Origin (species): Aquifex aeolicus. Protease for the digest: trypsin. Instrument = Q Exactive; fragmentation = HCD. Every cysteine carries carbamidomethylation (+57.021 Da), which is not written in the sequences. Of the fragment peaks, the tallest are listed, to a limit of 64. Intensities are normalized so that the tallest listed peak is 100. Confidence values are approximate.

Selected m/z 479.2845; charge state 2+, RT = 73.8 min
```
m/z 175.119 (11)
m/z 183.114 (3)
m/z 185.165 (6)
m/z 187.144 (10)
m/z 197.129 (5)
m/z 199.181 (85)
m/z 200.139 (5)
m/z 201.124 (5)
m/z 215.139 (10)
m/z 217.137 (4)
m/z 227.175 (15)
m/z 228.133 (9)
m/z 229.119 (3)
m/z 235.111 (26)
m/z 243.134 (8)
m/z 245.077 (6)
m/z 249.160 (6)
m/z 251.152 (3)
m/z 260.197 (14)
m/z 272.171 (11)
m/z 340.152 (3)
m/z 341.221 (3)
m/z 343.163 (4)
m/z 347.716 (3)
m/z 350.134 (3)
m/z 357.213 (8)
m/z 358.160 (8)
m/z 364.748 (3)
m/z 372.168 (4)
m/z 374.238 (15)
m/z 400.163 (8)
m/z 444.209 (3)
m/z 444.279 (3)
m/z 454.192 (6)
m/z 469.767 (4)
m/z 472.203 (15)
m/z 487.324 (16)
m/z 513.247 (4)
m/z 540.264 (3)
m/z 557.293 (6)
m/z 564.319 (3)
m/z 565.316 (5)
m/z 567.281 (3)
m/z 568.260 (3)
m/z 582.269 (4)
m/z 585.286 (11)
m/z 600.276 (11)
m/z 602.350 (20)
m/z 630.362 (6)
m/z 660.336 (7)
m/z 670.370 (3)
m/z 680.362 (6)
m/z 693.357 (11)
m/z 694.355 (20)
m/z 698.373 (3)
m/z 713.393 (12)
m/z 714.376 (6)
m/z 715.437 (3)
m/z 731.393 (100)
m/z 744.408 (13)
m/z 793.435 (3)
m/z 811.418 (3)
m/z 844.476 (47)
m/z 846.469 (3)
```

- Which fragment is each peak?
  260.197: y2
374.238: y3
487.324: y4
602.350: y5
731.393: y6
844.476: y7
227.175: b2
698.373: b6
357.213: y3-NH3
680.362: b6-H2O
199.181: a2
200.139: internal IN-CO
201.124: internal DI-CO
215.139: internal IE-CO
228.133: internal IN
229.119: internal DI
243.134: internal IE
245.077: internal ED
340.152: internal IED-H2O
341.221: internal INL
343.163: internal DIN
358.160: internal IED
472.203: internal EDIN

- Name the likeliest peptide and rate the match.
  IIEDINLK 99%

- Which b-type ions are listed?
  b2 and b6.

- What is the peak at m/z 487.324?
  The peak at m/z 487.324 is assigned to y4, which represents the last 4 residues (INLK), charge 1+.

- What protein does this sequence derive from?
  Uncharacterized MscS family protein aq_812 (aq_812, O66994), residues 334 to 341.